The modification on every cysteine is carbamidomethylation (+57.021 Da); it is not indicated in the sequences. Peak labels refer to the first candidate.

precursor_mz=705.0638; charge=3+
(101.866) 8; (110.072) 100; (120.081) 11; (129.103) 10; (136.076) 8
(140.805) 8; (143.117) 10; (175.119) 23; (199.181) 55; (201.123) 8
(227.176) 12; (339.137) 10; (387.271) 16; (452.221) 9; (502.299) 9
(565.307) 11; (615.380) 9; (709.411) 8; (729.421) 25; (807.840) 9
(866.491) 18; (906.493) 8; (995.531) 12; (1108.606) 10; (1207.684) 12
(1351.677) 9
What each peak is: y1+ at 175.12 | y3+ at 387.27 | y4+ at 502.30 | y5+ at 615.38 | y6+ at 729.42 | y7+ at 866.49 | y8+ at 995.53 | y9+ at 1108.61 | y10+ at 1207.68 | b2+ at 227.18 | b9+ at 906.49 | a2+ at 199.18 | int SL at 201.12 | imm(H) at 110.07
Plausible peptides:
1) LLDGGHSLIVIEHNLDVIR 99%
Modifications: none
Molecular formula: C94H157N27O28
Calculated mass: 2112.1691 Da
Mass error: +0.2 ppm
Share of listed intensity explained: 75%
Cleavages seen: 10 of 18
Source protein: UvrABC system protein A (uvrA2, Q0K0W6)
Protein positions: 923-941
Precursor neutral mass: 2112.170 Da
Order not fixed by the main ion series: D3-I9, V17-I18

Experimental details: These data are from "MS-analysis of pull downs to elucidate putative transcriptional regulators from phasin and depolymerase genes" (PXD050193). Sampled organism(s): Cupriavidus necator H16. Recorded for this sample: strain: Re2058/pCB113 (derived from H16); material: promoter pull-down eluate from crude protein extract; medium: mineral salts medium with canola oil and urea; treatment: promoter DNA pull-down. The protease used was trypsin. Acquisition instrument: Q Exactive HF. The software merged each recognised isotope cluster into one peak at charge 1.